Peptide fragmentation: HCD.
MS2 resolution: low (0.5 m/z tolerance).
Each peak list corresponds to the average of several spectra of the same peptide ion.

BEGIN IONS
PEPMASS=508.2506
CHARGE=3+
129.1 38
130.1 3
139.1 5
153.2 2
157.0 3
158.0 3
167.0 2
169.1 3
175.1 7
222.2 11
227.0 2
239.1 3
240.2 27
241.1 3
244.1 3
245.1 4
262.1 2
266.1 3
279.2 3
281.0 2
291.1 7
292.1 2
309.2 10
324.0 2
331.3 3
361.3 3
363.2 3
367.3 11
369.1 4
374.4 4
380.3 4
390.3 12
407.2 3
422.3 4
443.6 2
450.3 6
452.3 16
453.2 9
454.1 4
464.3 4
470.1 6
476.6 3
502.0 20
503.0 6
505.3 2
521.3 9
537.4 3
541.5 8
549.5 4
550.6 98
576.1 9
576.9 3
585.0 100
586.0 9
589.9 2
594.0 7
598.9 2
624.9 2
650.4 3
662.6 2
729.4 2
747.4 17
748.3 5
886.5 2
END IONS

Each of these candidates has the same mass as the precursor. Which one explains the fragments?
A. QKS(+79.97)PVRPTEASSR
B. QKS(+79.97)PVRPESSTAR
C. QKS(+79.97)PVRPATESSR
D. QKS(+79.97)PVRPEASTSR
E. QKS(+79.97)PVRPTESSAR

D.

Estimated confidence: high
Fragment assignments: b2++ = 129.1 | y1+ = 175.1 | b2-NH3+ = 240.2 | y3+ = 363.2 | y10+++ = 367.3 | y7++ = 374.4 | b3-NH3+ = 407.2 | y4+ = 450.3 | y8++ = 452.3 | y9++ or b8++ = 502.0 | y5+ = 521.3 | b9++ = 537.4 | y10++ = 550.6 | y11-H3PO4++ = 585.0 | y6+ = 650.4 | y7+ = 747.4 | y7+ 13C = 748.3